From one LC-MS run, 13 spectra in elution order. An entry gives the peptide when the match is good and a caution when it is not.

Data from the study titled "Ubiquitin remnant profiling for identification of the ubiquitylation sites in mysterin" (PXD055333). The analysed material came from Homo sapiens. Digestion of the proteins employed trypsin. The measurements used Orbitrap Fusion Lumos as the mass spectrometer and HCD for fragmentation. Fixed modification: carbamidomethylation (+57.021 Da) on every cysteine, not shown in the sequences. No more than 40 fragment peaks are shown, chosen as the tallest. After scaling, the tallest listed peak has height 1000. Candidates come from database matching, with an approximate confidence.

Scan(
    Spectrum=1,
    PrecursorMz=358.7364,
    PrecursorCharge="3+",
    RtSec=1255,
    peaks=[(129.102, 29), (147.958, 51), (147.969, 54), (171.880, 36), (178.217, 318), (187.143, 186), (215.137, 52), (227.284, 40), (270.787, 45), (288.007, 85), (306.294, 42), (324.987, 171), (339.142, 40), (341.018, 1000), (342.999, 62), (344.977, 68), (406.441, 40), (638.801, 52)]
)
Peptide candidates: no confident match

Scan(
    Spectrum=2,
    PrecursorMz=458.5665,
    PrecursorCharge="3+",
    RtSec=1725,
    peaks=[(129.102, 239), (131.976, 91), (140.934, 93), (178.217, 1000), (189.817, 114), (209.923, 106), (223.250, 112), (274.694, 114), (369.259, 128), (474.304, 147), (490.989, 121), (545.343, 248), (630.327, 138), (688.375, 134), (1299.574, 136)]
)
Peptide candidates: no confident match

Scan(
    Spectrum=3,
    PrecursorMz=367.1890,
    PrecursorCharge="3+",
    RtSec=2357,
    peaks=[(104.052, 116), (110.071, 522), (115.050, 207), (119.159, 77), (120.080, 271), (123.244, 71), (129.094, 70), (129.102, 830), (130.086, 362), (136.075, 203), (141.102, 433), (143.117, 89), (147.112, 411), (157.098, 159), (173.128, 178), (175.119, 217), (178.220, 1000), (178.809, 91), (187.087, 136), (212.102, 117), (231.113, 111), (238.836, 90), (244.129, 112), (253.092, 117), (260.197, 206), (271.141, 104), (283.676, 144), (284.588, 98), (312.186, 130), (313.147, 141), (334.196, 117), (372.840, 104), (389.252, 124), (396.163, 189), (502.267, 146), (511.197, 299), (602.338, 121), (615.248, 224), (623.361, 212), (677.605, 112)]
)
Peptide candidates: no confident match

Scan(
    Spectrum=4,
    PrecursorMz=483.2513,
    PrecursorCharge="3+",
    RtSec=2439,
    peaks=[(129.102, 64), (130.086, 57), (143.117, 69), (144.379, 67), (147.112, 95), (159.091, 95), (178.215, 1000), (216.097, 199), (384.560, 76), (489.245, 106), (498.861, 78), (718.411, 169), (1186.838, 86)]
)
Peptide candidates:
  SQIGNTESELK(gg)K (fairly high, 90%)
Calculated mass: 1446.7314 Da
Intensity explained: 27%
Protein match: Ganglioside-induced differentiation-associated protein 1 (GDAP1, Q8TB36)
Peak assignments: y1-H2O+ (129.102), y1-NH3+ (130.086), y1+ (147.112), b2+ (216.097), y5+ (718.411)

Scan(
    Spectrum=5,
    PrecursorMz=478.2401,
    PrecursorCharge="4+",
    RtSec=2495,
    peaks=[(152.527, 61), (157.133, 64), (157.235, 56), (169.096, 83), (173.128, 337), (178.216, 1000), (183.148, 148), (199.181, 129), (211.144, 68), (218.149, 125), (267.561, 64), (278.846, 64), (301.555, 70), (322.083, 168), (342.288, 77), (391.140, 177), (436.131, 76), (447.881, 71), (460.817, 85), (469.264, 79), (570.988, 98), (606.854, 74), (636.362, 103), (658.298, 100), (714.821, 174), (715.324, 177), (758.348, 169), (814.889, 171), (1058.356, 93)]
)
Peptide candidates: not identified

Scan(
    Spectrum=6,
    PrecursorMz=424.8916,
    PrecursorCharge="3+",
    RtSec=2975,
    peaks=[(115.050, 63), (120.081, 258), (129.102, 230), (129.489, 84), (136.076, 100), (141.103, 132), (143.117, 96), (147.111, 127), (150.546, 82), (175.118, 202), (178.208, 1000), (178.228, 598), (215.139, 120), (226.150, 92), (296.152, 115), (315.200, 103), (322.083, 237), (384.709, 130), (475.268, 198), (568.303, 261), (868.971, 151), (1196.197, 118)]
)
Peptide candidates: unidentified

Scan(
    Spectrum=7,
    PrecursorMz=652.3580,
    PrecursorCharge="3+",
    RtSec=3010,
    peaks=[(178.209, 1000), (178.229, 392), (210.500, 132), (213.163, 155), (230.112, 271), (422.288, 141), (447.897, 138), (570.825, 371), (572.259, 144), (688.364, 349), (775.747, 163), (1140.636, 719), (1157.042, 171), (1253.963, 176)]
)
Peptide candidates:
  GVTQVTTQPK(gg)LGEVQQK (low, 60%)
Peak assignments: y9++ (570.825), y6+ (688.364), y9+ (1140.636)

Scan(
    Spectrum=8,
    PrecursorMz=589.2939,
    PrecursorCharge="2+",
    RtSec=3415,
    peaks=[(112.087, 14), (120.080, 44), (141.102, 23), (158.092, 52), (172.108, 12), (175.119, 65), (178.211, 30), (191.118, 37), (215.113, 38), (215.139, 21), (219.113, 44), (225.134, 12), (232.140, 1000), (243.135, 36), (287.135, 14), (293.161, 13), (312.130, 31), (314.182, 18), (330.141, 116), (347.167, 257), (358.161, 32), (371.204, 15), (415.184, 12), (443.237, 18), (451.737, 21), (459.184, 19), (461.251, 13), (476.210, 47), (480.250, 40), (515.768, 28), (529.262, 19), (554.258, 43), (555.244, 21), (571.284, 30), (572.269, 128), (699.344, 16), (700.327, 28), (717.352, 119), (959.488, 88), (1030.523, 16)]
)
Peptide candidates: unassigned

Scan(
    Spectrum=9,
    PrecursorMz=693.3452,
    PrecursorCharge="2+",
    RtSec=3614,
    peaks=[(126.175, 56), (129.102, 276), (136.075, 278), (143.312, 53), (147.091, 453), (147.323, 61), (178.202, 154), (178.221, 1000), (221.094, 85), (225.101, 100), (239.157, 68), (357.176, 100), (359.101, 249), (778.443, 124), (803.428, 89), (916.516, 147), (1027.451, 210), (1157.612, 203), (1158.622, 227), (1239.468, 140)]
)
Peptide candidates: not identified

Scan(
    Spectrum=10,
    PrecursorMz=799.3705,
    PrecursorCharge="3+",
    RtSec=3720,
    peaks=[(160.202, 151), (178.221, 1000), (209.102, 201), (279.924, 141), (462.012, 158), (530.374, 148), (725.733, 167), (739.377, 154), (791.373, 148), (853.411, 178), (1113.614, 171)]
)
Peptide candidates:
  AHNVPVLVCCETYK(gg)FCER (low, 55%)
Peak assignments: b2+ (209.102), y5+ (853.411)

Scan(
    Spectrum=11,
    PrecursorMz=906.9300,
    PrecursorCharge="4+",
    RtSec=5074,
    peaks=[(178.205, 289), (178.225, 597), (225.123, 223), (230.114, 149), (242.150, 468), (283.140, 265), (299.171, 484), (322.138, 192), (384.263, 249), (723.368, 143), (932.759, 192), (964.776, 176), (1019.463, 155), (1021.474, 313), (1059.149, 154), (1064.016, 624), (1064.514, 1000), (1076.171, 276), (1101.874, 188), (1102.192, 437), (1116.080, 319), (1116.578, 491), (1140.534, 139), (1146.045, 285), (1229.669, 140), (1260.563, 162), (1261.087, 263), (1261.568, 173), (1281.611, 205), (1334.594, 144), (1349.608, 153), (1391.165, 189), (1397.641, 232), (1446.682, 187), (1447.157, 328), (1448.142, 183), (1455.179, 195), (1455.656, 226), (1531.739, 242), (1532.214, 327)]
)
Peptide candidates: unassigned

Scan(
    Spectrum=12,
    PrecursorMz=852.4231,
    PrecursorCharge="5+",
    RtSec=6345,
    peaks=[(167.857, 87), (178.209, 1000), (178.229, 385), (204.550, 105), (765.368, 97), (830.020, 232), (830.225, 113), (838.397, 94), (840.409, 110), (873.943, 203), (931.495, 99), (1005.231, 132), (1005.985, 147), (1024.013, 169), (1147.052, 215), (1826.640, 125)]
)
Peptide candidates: no peptide assigned

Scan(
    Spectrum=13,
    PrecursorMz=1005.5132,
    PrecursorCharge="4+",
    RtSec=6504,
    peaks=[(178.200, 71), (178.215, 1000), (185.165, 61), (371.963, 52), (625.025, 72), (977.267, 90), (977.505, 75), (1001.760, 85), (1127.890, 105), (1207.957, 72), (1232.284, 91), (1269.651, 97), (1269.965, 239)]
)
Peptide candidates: no peptide assigned